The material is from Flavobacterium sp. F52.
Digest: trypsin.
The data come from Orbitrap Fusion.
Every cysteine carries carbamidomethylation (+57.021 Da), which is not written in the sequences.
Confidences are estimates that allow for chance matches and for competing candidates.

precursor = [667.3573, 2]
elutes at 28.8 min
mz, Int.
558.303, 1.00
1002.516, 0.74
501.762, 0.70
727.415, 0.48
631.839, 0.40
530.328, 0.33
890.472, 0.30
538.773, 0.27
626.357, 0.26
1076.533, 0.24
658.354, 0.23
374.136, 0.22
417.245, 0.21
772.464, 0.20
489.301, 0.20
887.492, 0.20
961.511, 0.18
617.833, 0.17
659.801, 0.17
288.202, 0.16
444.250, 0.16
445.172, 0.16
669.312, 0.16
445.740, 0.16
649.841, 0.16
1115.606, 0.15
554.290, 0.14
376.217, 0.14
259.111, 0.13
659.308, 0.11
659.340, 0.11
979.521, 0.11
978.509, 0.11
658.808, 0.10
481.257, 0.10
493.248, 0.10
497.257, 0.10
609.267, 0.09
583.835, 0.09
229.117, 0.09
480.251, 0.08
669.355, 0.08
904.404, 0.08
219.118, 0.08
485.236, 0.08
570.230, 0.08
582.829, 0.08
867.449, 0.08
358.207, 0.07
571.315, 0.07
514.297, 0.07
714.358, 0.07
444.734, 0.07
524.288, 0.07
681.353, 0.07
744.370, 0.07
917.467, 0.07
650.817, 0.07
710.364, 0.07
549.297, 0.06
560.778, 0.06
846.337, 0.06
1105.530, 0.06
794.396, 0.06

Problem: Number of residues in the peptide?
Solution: 11 residues in total.

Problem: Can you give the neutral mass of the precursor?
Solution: In daltons, 1332.700, from (m/z − 1.00728) × 2.

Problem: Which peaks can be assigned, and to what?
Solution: int(LD) (229.117), y2 (288.202), y3 (417.245), y7(2+) (444.250), y8-NH3(2+) (493.248), y8(2+) (501.762), y4 (530.328), y9-H2O(2+) (549.297), y9(2+) (558.303), y10(2+) (631.839), precursor-H2O(2+) (658.354), y6 (772.464), y7 (887.492), b8 (917.467), y8 (1002.516), y9 (1115.606)

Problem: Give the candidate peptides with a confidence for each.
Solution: AFLDDNKIEIR, confident